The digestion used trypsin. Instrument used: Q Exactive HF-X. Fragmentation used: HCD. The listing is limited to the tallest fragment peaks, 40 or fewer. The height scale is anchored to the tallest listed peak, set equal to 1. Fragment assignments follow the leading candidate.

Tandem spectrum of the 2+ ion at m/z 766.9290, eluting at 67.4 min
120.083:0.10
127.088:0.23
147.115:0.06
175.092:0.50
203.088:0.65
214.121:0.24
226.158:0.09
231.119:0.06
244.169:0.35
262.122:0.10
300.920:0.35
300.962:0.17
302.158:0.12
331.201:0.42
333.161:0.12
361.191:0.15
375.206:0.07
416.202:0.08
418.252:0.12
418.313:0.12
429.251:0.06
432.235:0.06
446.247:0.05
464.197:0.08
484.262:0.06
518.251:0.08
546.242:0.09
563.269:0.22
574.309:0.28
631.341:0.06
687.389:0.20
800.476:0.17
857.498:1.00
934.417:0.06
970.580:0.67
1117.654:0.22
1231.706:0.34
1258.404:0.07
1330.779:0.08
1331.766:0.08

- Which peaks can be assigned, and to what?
  857.50 y8
970.58 y9
203.09 b2
175.09 a2
331.20 y3
244.17 y2
1231.71 y11
574.31 y5
214.12 VN internal
1117.65 y10
563.27 b5
687.39 y6
800.48 y7
361.19 VNF internal
302.16 b3
262.12 NF internal
120.08 imm(F)
546.24 b5-NH3
226.16 y2-H2O
416.20 b4
1330.78 y12
375.21 NFI internal
429.25 y8^2
147.12 y1
231.12 MV internal

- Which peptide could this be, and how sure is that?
  AMVNFIGLLGWSPK, very high

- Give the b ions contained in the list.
  b2, b3, b4 and b5.

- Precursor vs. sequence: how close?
  theoretical_mz=766.9183; error=+13.9 ppm.

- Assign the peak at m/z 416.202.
  At m/z 416.202 the ion is b4, which denotes the first 4 residues (AMVN), charge 1+.

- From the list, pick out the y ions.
  y1, y2, y3, y5, y6, y7, y8, y9, y10, y11 and y12.